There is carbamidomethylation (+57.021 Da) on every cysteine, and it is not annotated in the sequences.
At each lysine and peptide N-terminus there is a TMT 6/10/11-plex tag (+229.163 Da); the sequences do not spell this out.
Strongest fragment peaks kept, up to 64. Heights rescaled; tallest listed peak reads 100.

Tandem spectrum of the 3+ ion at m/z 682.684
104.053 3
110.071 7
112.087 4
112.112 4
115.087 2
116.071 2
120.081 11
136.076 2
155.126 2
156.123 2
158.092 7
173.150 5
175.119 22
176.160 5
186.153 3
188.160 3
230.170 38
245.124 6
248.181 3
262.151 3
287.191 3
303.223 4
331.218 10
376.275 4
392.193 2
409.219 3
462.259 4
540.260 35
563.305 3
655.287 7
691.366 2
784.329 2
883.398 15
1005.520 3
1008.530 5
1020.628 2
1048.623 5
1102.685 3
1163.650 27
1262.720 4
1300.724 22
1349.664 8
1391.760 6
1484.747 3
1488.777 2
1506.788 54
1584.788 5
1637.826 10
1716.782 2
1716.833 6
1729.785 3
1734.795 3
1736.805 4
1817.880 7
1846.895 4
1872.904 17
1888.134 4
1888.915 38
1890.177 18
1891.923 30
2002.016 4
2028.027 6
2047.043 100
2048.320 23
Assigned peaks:
* 175.119 = y(1)
* 262.151 = y(2)
* 409.219 = y(3)
* 540.260 = y(4)
* 655.287 = y(5)
* 784.329 = y(6)
* 883.398 = y(7)
* 1584.788 = y(11)
* 331.218 = b(1)
* 462.259 = b(2)
* 563.305 = b(3)
* 691.366 = b(4)
* 1048.623 = b(5)
* 1163.650 = b(6)
* 1262.720 = b(7)
* 1391.760 = b(8)
* 1506.788 = b(9)
* 1637.826 = b(10)
* 158.092 = y(1)-NH3
* 245.124 = y(2)-NH3
* 392.193 = y(3)-NH3
* 1488.777 = b(9)-H2O
* 303.223 = a(1)
* 1020.628 = a(5)
* 104.053 = Imm-M
* 112.087 = Imm-R-NH3
* 120.081 = Imm-F
* 230.170 = tag ion
Peptide candidates: {"TMTQKDVEDMFSR": "99%"}
PTMs: only the fixed ones
Formula: C81[13C]8H146N20[15N]2O28S2
From protein: ELAV-like protein 1 (ELAVL1, Q15717)
Location: 116-128
Taxon: Homo sapiens
Residues the ladder does not order: none

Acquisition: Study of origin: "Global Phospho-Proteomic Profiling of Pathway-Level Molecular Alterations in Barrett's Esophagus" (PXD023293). The biological source of the sample is Homo sapiens. Experimental condition: material: esophageal biopsy; multiplexed: Barrett's esophagus, paired adjacent normal and non-Barrett's control biopsies. Protein cleavage by trypsin. Instrument of acquisition: Q Exactive HF-X. Fragments with a clear isotope pattern were recalculated as singly charged ions.